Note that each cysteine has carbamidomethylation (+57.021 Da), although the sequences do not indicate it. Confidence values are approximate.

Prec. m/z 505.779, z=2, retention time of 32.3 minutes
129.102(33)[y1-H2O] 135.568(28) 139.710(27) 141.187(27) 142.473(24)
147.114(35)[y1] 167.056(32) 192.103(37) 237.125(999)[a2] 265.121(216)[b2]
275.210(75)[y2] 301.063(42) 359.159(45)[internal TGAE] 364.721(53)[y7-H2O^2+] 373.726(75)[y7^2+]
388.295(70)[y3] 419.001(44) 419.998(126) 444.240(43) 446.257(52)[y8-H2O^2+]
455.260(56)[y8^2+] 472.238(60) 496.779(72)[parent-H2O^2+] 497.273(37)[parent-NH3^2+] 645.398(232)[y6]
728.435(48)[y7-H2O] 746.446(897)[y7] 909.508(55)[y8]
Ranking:
1. TYTGAELKK [99%]
Modifications: none | Backbone bonds with an ion: 6 of 8 | Stretches of unproven order: G4-E6

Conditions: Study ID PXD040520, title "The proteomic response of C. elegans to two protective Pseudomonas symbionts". Organism of origin: Caenorhabditis elegans. Digest: trypsin. Mass spectrometer Orbitrap Fusion Lumos, fragmentation HCD.